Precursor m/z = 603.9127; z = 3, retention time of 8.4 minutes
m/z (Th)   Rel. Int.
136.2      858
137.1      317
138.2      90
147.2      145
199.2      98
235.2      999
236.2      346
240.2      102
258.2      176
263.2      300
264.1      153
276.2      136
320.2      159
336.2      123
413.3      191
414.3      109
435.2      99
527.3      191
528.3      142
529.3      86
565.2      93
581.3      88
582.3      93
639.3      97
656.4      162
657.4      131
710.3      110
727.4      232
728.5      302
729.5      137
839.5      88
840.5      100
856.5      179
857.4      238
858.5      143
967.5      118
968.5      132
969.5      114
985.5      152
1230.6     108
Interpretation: VYGDM(ox)DEQEAENHEK
Assignment confidence: 0.99
Elemental formula: C73H108N20O32S; Precursor mass error: +0.2 ppm; Explained intensity: 57%; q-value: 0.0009; Protein: Reticulocalbin-3 (411647, A0A7M7R8D8); Residues: 136-150; Taxon: Apis mellifera; Neutral mass: 1808.716 Da; Specificity: one end was not made by the enzyme; Stretches of unproven order: V1-Y2, D6-Q8
Interpreted peaks: {"a2+": 235.2, "immonium Y": 136.2, "b2+": 263.2, "y6+": 727.4, "y4+": 527.3, "y3+": 413.3, "y7+": 856.5, "y2-H2O+": 258.2, "y5+": 656.4, "b3+": 320.2, "y1+": 147.2, "y2+": 276.2, "y8-NH3+": 967.5, "y6-NH3+": 710.3, "b4+": 435.2, "y5-NH3+": 639.3, "b5+": 582.3, "y7-NH3+": 839.5}

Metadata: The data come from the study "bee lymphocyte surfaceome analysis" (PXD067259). Taxonomy: Apis mellifera. The digest was prepared with trypsin. These are HCD spectra acquired on Orbitrap Exploris 240. Fragment m/z values are accurate only to about 0.5.